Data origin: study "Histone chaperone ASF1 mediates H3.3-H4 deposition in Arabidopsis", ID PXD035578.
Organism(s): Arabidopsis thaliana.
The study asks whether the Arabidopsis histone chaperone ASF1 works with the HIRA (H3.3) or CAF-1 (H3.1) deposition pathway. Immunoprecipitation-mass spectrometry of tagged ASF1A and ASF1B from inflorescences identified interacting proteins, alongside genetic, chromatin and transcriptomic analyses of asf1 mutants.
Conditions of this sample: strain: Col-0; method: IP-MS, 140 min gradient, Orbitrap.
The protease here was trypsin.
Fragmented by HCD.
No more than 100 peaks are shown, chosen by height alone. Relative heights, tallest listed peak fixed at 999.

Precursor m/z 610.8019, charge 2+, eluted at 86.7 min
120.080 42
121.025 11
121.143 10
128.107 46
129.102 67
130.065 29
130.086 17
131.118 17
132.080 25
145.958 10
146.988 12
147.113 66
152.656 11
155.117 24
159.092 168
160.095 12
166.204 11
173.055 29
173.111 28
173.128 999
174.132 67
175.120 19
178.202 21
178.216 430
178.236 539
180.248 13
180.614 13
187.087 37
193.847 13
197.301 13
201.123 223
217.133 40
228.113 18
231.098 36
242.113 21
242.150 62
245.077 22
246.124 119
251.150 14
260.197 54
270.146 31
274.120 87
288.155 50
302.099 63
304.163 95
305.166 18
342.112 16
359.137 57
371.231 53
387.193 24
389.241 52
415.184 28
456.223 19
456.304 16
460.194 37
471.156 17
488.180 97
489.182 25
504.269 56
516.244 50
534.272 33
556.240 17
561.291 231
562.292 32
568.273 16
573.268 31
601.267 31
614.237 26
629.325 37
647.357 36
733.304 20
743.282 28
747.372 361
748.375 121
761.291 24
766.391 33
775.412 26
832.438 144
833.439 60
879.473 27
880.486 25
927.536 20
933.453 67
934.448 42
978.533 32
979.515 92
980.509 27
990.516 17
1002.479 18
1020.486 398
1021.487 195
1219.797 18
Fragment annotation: y1 at 147.113, y2 at 260.197, y3 at 389.241, y4 at 504.269, y5 at 561.291, y6 at 747.372, y7 at 933.453, y8 at 1020.486, b2 at 201.123, b3 at 288.155, y1-H2O at 129.102, y1-NH3 at 130.086, y3-H2O at 371.231, y8-H2O at 1002.479, b3-H2O at 270.146, b4-H2O at 456.223, a2 at 173.128, internal GD at 173.055, internal DE at 245.077, internal SW-CO at 246.124, internal SW at 274.120, internal GDE at 302.099, internal WGD at 359.137, internal GDEI at 415.184, internal WGDE at 488.180, Imm-W at 159.092, Imm-W isotope at 160.095, a2 isotope at 174.132, internal WGDE isotope at 489.182, y5 isotope at 562.292, y6 isotope at 748.375, y8 isotope at 1021.487
Call: TVSWWGDEIK (confidence 0.99)
Chemical formula: C57H81N13O17
Mass error: +1.6 ppm
Bond coverage: 8 of 9
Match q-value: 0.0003